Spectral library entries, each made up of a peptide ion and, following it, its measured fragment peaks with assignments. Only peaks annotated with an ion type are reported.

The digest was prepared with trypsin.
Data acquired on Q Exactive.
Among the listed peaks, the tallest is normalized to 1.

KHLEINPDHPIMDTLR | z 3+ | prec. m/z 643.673
175.119/0.28 <y1>,
249.133/0.03 <b2-NH3>,
266.163/0.03 <b2>,
288.203/0.03 <y2>,
350.146/0.07 <PDH internal>,
389.250/0.25 <y3>,
423.228/0.03 <y7++>,
493.275/0.04 <HLEI internal>,
504.275/0.05 <y4>,
635.313/0.25 <y5>,
828.434/0.05 <y7-NH3>,
845.455/1.00 <y7>,
947.488/0.08 <b8>,
982.506/0.34 <y8>
Assignment confidence: 0.99

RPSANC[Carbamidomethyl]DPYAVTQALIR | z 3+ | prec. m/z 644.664
175.119/0.12 <y1>,
185.128/0.02 <AL internal>,
230.114/0.04 <TQ internal>,
233.128/0.10 <PY-CO internal>,
254.163/0.07 <b2>,
261.123/0.03 <PY internal>,
271.176/0.02 <y2-NH3>,
288.203/0.04 <y2>,
301.150/0.06 <TQA internal>,
332.160/0.04 <PYA internal>,
401.285/0.05 <y3>,
412.229/0.05 <b4>,
441.182/0.02 <b8-NH3++>,
472.324/0.10 <y4>,
526.273/0.12 <b5>,
583.359/0.02 <y5-NH3>,
600.384/0.14 <y5>,
658.313/0.02 <a6>,
686.303/0.05 <b6>,
701.429/0.41 <y6>,
783.319/0.05 <b7-H2O>,
784.309/0.11 <b7-NH3>,
800.498/0.31 <y7>,
801.332/1.00 <b7>,
853.530/0.02 <y8-H2O>,
871.539/0.41 <y8>,
898.390/0.20 <b8>,
1034.596/0.11 <y9>,
1061.451/0.03 <b9>,
1104.487/0.03 <a10>,
1131.637/0.10 <y10>,
1132.469/0.03 <b10>
Assignment confidence: 0.99

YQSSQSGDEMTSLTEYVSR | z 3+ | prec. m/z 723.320
158.092/0.05 <y1-NH3>,
173.129/0.07 <SL-CO internal>,
175.119/0.22 <y1>,
201.123/0.15 <SL internal>,
231.097/0.08 <TE internal>,
245.076/0.05 <DE internal>,
245.126/0.04 <y2-NH3>,
262.151/0.06 <y2>,
275.103/0.05 <b2-NH3>,
292.129/0.22 <b2>,
361.220/0.08 <y3>,
379.160/0.07 <b3>,
394.162/0.09 <TEY internal>,
524.285/0.47 <y4>,
653.325/0.36 <y5>,
754.371/1.00 <y6>,
867.455/0.11 <y7>,
954.491/0.38 <y8>,
1055.535/0.39 <y9>
Assignment confidence: 0.99